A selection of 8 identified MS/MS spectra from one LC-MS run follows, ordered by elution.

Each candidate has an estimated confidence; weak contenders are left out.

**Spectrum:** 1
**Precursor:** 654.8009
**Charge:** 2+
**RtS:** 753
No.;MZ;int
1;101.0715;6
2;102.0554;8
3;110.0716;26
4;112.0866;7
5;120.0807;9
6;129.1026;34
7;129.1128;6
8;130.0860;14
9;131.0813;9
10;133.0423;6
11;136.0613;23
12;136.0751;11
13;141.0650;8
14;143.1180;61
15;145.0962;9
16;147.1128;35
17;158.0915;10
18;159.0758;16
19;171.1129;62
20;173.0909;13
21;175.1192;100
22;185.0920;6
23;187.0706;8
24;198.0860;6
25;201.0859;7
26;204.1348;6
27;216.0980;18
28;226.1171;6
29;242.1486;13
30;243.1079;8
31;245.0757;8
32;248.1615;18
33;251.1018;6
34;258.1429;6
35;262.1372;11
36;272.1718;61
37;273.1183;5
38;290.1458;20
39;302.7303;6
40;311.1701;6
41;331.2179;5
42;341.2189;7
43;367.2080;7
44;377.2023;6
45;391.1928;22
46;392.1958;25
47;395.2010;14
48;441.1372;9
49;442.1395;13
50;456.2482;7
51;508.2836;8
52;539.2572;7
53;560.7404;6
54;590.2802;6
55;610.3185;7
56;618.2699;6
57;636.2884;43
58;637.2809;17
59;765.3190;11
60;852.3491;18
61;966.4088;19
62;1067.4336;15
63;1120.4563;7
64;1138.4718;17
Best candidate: AVATNSEGSDETK (prob. 0.99)
Mass error: +2.4 ppm
Order not fixed by the main ion series: A1-V2, G8-D10
Fragment matches:
mz,ion
102.0554,E immonium
129.1026,y1-H2O
130.0860,y1-NH3
143.1180,a2
147.1128,y1
171.1129,b2
242.1486,b3
248.1615,y2
377.2023,y3
560.7404,y11-H2O++
618.2699,y6-H2O
636.2884,y6
765.3190,y7
852.3491,y8
966.4088,y9
1067.4336,y10
1120.4563,y11-H2O
1138.4718,y11

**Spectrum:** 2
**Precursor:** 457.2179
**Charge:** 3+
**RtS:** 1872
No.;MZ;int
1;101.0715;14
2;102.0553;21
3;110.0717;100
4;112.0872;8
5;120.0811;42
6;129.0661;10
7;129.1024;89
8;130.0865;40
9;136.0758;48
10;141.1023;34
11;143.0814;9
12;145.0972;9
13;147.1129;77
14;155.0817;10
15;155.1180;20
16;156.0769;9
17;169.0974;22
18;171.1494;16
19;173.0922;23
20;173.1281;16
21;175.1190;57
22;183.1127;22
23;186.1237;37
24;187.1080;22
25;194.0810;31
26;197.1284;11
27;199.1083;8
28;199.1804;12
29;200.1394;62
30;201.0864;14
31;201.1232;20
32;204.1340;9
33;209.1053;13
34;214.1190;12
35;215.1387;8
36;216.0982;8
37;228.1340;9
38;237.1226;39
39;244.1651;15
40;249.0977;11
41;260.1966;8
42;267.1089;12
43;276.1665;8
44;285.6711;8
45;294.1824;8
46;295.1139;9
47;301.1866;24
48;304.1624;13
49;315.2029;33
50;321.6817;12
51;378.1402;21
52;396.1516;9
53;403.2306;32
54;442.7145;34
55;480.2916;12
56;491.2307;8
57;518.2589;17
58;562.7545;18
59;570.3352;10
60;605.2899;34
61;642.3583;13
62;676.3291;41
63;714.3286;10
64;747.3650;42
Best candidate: NIEEHAASDVER (prob. 0.99)
Mass error: +3.6 ppm
Order not fixed by the main ion series: N1-I2
Fragment matches:
mz,ion
102.0553,E immonium
110.0717,H immonium
112.0872,R-NH3 immonium
175.1190,y1
200.1394,a2
228.1340,b2
304.1624,y2
378.1402,internal-EEH-H2O
396.1516,internal-EEH
403.2306,y3
442.7145,y8++
518.2589,y4
562.7545,y10-H2O++
605.2899,y5
676.3291,y6
747.3650,y7

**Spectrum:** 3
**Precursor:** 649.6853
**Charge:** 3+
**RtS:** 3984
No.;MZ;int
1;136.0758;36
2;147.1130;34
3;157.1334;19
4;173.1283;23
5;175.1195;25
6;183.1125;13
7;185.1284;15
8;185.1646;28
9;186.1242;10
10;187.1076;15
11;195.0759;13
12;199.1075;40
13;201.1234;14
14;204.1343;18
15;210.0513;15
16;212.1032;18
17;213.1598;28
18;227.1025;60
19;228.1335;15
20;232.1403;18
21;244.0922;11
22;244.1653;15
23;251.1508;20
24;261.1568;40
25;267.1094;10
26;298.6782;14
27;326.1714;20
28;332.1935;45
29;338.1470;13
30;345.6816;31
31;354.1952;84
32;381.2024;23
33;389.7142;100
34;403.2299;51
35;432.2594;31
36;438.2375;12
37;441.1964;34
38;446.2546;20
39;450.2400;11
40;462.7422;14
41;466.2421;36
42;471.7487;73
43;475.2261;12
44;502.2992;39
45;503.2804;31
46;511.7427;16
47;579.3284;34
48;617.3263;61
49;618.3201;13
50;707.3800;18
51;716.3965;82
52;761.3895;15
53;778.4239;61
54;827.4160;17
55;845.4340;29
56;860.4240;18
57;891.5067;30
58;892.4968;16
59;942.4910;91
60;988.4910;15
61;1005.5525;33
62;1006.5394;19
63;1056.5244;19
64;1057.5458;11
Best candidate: KAEHIQAINPEVDVAAGGK (prob. 0.99)
Mass error: +6.1 ppm
Species: Caenorhabditis elegans
Order not fixed by the main ion series: K1-H4
Fragment matches:
mz,ion
147.1130,y1
157.1334,internal-AI-CO
183.1125,b2-NH3
185.1284,internal-AI
186.1242,y2-H2O
187.1076,y2-NH3
199.1075,internal-PE-CO
204.1343,y2
212.1032,internal-NP
227.1025,internal-PE
228.1335,internal-IN
251.1508,internal-HI
261.1568,y3
267.1094,internal-EH
326.1714,internal-PEV
332.1935,y4
338.1470,internal-AEH
345.6816,b6-NH3++
354.1952,b6++
381.2024,b7-NH3++
389.7142,b7++
403.2299,y5
441.1964,internal-PEVD
446.2546,b8++
462.7422,y10-H2O++
466.2421,b4
471.7487,y10++
502.2992,y6
503.2804,b9++
579.3284,b5
617.3263,y7
707.3800,b6
716.3965,y8
761.3895,b7-NH3
778.4239,b7
827.4160,y9-H2O
845.4340,y9
891.5067,b8
942.4910,y10
1005.5525,b9
1056.5244,y11

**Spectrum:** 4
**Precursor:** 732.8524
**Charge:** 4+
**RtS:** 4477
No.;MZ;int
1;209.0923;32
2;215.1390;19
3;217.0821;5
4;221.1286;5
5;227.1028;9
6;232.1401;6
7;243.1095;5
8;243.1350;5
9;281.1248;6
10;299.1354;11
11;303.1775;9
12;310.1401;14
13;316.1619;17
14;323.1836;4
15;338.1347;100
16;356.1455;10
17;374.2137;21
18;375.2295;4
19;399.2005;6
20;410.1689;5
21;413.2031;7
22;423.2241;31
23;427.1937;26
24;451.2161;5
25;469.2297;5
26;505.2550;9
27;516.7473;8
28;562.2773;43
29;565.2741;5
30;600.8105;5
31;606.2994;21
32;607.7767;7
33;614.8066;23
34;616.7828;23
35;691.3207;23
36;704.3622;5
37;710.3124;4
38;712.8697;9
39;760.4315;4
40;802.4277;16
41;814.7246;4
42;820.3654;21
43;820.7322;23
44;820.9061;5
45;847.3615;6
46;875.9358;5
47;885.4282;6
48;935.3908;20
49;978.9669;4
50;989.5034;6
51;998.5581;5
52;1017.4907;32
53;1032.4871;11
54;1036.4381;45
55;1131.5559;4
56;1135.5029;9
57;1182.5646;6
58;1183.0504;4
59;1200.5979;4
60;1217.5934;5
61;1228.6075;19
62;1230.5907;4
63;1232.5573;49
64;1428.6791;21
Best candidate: EPEIPSNQPGEHGKPVPVTDEEGMAAGR (prob. 0.99)
Mass error: +2.9 ppm
Species: Caenorhabditis elegans
Order not fixed by the main ion series: E1-P2, P5-Q8, P9-E11, H12-K14, P15-V16, G27-R28
Fragment matches:
mz,ion
209.0923,b2-H2O
215.1390,internal-EI-CO
217.0821,internal-TD
227.1028,b2
232.1401,y2
243.1095,internal-NQ
243.1350,internal-EI
281.1248,internal-PSN-H2O
299.1354,internal-PSN
303.1775,y3
323.1836,internal-HGK
338.1347,b3-H2O
356.1455,b3
374.2137,y4
413.2031,internal-PVTD
427.1937,internal-PSNQ
451.2161,b4-H2O
469.2297,b4
505.2550,y5
562.2773,y6
606.2994,internal-PGEHGK
607.7767,y12-H2O++
616.7828,y12++
691.3207,y7
820.3654,y8
820.7322,y24+++
875.9358,y17++
935.3908,y9
1017.4907,y20++
1036.4381,y10
1135.5029,y11
1230.5907,y24++
1232.5573,y12
1428.6791,y14

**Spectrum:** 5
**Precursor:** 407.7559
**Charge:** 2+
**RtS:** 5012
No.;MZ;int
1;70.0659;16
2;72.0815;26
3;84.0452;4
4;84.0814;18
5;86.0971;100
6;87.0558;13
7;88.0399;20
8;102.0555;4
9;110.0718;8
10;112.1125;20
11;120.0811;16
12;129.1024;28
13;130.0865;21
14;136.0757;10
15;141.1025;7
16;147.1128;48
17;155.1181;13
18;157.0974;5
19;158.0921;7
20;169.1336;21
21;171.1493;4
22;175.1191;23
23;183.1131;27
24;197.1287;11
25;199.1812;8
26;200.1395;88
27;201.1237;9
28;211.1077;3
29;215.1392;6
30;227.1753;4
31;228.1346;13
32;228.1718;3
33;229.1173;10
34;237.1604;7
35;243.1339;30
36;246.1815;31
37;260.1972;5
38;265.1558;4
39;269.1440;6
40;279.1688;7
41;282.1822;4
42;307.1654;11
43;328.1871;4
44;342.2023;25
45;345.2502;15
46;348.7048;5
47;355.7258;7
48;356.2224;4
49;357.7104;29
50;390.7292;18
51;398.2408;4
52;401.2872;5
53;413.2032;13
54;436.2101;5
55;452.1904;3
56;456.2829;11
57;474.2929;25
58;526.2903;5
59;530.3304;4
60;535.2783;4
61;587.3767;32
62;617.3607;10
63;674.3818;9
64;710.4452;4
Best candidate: NLLEVVK (prob. 0.99)
Mass error: +1.5 ppm
Species: Caenorhabditis elegans
Order not fixed by the main ion series: N1-L2
Fragment matches:
mz,ion
72.0815,V immonium
84.0452,E-H2O immonium
84.0814,K-NH3 immonium
86.0971,L/I immonium
87.0558,a1
102.0555,E immonium
129.1024,y1-H2O
130.0865,y1-NH3
147.1128,y1
199.1812,internal-LL-CO
200.1395,a2
201.1237,internal-EV-CO
211.1077,b2-NH3
215.1392,internal-LE-CO
227.1753,internal-LL
228.1346,b2
228.1718,y2-H2O
229.1173,internal-EV
243.1339,internal-LE
246.1815,y2
328.1871,internal-EVV
342.2023,internal-LEV
345.2502,y3
456.2829,y4-H2O
474.2929,y4
587.3767,y5

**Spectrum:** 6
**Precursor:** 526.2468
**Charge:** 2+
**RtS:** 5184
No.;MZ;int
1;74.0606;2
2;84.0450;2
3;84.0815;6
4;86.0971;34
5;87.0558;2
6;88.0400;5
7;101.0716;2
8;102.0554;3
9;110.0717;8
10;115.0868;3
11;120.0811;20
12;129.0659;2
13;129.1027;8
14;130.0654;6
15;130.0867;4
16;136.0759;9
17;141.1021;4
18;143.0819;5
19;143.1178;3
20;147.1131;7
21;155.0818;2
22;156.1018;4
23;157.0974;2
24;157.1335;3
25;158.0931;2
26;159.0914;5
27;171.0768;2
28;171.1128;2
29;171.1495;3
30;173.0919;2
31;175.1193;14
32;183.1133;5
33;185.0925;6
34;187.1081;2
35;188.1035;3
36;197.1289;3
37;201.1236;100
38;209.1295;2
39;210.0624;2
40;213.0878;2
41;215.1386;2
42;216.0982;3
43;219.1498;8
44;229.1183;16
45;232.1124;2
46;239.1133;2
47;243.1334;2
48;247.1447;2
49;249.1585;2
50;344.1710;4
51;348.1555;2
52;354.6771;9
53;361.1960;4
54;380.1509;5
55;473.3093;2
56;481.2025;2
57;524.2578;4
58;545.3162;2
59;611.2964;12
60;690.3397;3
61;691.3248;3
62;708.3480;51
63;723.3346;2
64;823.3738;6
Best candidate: DIDPSYWR (prob. 0.99)
Mass error: +1.9 ppm
Species: Caenorhabditis elegans
Order not fixed by the main ion series: D1-I2
Fragment matches:
mz,ion
86.0971,L/I immonium
88.0400,a1
136.0759,Y immonium
157.0974,internal-PS-CO
158.0931,y1-NH3
159.0914,W immonium
175.1193,y1
185.0925,internal-PS
201.1236,a2
213.0878,internal-DP
229.1183,b2
344.1710,y2-NH3
348.1555,internal-PSY
354.6771,y5++
361.1960,y2
524.2578,y3
611.2964,y4
690.3397,y5-H2O
691.3248,y5-NH3
708.3480,y5
823.3738,y6

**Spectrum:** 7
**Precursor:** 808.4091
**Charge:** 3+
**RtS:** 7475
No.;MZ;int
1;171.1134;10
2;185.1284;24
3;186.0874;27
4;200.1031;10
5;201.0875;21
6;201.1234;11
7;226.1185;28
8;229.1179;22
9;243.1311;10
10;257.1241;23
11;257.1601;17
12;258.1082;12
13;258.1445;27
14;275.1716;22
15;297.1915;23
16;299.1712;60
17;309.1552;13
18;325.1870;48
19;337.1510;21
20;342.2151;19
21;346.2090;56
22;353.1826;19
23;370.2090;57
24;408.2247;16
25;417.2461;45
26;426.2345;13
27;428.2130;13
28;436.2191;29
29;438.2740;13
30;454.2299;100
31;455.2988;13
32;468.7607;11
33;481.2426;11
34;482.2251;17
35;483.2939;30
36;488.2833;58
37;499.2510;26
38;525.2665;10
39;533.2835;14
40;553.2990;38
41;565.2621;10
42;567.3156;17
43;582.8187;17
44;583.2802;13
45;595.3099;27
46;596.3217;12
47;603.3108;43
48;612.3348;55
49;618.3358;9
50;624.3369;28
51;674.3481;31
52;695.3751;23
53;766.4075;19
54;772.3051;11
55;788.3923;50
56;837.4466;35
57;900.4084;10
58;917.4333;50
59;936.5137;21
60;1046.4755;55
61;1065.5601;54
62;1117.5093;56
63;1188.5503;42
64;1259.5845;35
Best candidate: LANALEPGAVEVAAAEENADAAAQK (prob. 0.99)
Mass error: +3.2 ppm
Species: Caenorhabditis elegans
Order not fixed by the main ion series: L1-A2, P7-G8, Q24-K25
Fragment matches:
mz,ion
171.1134,internal-AV
185.1284,b2
186.0874,internal-AN
200.1031,internal-AQ
201.0875,internal-AE
201.1234,internal-VE-CO
226.1185,internal-PGA
229.1179,internal-VE
257.1241,internal-ANA
257.1601,y2-H2O
258.1082,internal-ADA
258.1445,y2-NH3
275.1716,y2
299.1712,b3
325.1870,internal-PGAV
342.2151,a4
346.2090,y3
353.1826,b4-NH3
370.2090,b4
417.2461,y4
428.2130,internal-NALE
454.2299,internal-PGAVE
455.2988,a5
483.2939,b5
488.2833,y5
553.2990,internal-PGAVEV
595.3099,b6-NH3
603.3108,y6
612.3348,b6
674.3481,y7
766.4075,b8
788.3923,y8
837.4466,b9
900.4084,y9-NH3
917.4333,y9
936.5137,b10
1046.4755,y10
1065.5601,b11
1117.5093,y11
1188.5503,y12
1259.5845,y13

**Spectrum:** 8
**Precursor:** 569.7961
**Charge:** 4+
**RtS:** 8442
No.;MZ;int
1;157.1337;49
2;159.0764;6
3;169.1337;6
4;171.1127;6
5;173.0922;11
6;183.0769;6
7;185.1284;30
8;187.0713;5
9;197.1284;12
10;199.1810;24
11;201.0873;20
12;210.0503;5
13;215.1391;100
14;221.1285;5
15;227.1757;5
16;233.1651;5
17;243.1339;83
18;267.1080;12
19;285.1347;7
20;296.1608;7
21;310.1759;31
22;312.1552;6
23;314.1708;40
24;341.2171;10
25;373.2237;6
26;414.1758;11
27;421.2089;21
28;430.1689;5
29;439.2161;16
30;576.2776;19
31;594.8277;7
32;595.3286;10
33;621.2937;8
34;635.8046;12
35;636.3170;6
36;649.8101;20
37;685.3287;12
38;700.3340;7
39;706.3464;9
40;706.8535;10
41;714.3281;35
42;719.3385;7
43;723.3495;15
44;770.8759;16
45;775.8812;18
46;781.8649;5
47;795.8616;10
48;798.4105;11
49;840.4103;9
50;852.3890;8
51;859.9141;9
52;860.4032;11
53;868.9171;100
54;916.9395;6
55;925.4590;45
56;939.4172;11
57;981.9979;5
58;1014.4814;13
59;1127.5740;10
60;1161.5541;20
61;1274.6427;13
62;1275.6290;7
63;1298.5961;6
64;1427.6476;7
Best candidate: LEALIGELNRDISEFHEYK (prob. 0.99)
Mass error: +3.0 ppm
Species: Caenorhabditis elegans
Order not fixed by the main ion series: L1-E2, N9-I12, Y18-K19
Fragment matches:
mz,ion
157.1337,internal-AL-CO
159.0764,internal-GE-CO
171.1127,internal-IG
173.0922,internal-EA-CO
183.0769,internal-EA-H2O
185.1284,internal-AL
187.0713,internal-GE
199.1810,internal-LI-CO
201.0873,internal-EA
215.1391,a2
227.1757,internal-LI
243.1339,b2
267.1080,internal-HE
285.1347,internal-FH
296.1608,b3-H2O
310.1759,y2
314.1708,b3
414.1758,internal-EFH
421.2089,y3-H2O
430.1689,internal-HEY
439.2161,y3
576.2776,y4
719.3385,y11++
723.3495,y5
775.8812,y12++
840.4103,y13++
852.3890,y6
859.9141,y14-H2O++
860.4032,y14-NH3++
868.9171,y14++
916.9395,y15-NH3++
925.4590,y15++
939.4172,y7
981.9979,y16++

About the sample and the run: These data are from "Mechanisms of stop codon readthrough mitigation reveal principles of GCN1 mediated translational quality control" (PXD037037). The study covers Caenorhabditis elegans and Homo sapiens. Peptides were produced with trypsin as the protease. Fragmentation was carried out by HCD, with Q Exactive HF as the instrument.